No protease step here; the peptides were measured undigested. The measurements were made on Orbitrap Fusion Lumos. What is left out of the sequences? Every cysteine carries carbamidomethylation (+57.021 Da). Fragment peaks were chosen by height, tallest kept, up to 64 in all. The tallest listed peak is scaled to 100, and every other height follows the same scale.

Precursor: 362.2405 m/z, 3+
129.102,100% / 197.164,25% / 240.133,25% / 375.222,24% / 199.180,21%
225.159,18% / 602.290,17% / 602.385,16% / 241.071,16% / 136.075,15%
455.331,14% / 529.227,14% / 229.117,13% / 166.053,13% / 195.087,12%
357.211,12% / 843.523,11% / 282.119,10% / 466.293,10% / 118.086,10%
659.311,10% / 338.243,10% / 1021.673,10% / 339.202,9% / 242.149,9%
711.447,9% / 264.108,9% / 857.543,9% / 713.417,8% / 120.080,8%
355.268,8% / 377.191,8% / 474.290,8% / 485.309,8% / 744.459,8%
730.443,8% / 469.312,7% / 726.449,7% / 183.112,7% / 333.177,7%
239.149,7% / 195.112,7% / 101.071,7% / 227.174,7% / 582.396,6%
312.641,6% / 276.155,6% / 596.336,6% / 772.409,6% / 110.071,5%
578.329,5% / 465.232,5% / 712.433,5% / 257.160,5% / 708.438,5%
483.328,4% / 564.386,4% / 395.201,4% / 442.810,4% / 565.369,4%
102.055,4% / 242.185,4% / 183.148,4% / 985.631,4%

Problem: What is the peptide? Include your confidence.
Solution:
1. KQVILKEKV (prob. 0.99)

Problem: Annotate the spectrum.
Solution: {"101.071": "imm Q", "102.055": "imm E", "118.086": "y(1)", "120.080": "b(2)-H2O++", "239.149": "b(2)-H2O", "240.133": "b(2)-NH3", "257.160": "b(2)", "339.202": "b(3)-NH3", "357.211": "y(3)-H2O", "375.222": "y(3)", "469.312": "b(4)", "485.309": "y(4)-H2O", "564.386": "b(5)-H2O", "565.369": "b(5)-NH3", "582.396": "b(5)"}

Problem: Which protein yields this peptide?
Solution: RING finger protein 24 (RNF24, Q9Y225, Homo sapiens), residues 61 to 69.

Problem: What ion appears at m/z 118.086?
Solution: The m/z 118.086 peak is y(1), meaning the last residue (V), charge 1+.

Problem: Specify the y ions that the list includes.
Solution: y1 and y3.

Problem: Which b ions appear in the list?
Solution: b2, b4 and b5.